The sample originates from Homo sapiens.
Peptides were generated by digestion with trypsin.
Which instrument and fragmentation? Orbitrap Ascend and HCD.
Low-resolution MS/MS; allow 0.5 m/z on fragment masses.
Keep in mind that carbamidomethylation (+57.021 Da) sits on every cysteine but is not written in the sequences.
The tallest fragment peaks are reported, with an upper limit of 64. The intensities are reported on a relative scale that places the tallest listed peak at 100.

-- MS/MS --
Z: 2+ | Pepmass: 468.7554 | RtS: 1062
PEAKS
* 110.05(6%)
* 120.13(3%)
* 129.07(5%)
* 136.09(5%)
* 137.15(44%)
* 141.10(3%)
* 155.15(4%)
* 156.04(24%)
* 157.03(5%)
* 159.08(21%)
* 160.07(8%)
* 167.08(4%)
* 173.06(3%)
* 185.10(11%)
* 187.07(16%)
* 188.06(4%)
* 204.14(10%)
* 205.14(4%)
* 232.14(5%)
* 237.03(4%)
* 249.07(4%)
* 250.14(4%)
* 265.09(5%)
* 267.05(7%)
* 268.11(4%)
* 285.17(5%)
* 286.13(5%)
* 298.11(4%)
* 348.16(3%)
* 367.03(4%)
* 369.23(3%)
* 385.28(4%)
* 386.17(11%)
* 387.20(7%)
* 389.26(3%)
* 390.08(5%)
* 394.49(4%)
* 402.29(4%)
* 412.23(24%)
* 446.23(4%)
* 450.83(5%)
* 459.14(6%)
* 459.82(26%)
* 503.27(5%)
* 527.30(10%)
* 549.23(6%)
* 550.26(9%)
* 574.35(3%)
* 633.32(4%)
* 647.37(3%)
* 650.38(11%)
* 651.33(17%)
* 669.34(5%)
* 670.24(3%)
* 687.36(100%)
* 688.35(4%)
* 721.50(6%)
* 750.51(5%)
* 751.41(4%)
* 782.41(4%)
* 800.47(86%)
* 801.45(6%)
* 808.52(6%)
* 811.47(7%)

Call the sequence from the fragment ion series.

At charge 2+, a precursor m/z of 468.7554 gives a neutral mass of 935.496 Da.

y fragments, read from the C-terminus, starting with one water and one proton (19.018):
y? 185.10: +166.08 = a gap that this step does not resolve
y? 412.23: +227.13 = a gap consistent with A + R, or K/Q + V, or L/I + N
y? 527.30: +115.07 = D
y? 687.36: +160.06 = C(+57.02)
y? 800.47: +113.11 = L/I
Subtract the last y ion from the whole peptide (MH+): 136.03 = a gap that this step does not resolve

Combined: <gap 136.03>LCD<gap 227.13><gap 166.08>. These steps give only the mass of each gap. Any L could be I.

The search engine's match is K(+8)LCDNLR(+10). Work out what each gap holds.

136.03: K(+8), 136.109 by calculation
227.13: NL, 227.127 by calculation
166.08: R(+10), 166.109 by calculation
Calculated mass 935.498 Da; observed 935.496 Da.

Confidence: very strong
Explained peaks: 185.10 (y1), 232.14 (b2-H2O), 250.14 (b2), 412.23 (y3), 459.82 (precursor-H2O^2), 527.30 (y4), 669.34 (y5-H2O), 687.36 (y5), 688.35 (y5 13C), 782.41 (y6-H2O), 800.47 (y6), 801.45 (y6 13C)